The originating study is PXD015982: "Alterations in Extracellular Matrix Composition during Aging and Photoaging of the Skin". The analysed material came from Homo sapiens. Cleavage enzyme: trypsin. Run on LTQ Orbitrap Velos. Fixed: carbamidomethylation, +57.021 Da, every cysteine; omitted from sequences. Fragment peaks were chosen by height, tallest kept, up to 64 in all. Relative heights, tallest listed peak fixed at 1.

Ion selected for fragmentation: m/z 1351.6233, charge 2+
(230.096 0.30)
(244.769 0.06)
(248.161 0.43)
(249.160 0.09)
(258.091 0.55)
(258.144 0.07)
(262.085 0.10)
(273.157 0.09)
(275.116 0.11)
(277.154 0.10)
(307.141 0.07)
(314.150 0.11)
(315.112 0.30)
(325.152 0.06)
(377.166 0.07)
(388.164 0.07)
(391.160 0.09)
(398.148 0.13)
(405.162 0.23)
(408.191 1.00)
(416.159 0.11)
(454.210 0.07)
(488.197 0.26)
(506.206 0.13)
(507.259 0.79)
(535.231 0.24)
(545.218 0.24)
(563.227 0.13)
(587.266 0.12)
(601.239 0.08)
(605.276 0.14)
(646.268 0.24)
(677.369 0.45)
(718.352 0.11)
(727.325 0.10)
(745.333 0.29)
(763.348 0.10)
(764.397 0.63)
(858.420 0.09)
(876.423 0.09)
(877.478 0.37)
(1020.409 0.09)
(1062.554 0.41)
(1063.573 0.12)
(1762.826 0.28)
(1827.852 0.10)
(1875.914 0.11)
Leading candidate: TGPCFTVISNQM[+15.9949]CQGQLSGIVCTK (90%)
Modifications: oxidation on M12 | Molecular formula: C111H184N32O38S4 | Precursor error: -0.4 ppm | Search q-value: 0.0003 | From protein: Fibrillin-1 (FBN1, P35555) | Taxon: Homo sapiens | Observed mass: 2701.232 Da | Order taken from the database: T1-C4, T6-V7, S9-Q14, G15-Q16, G19-I20, T23-K24
Fragment ions: 230.096 [PC-CO internal], 248.161 [y2], 258.091 [PC internal], 258.144 [LSG internal], 262.085 [CT internal], 315.112 [GPC internal], 388.164 [a4], 391.160 [y3-NH3], 398.148 [b4-H2O], 405.162 [PCF internal], 408.191 [y3], 416.159 [b4], 506.206 [PCFT internal], 507.259 [y4], 535.231 [a5], 545.218 [b5-H2O], 563.227 [b5], 605.276 [PCFTV internal], 646.268 [b6-H2O], 677.369 [y6], 745.333 [b7-H2O], 763.348 [b7], 764.397 [y7], 858.420 [b8-H2O], 876.423 [b8], 877.478 [y8], 1062.554 [y10], 1762.826 [y16-CH4SO], 1875.914 [y17-CH4SO]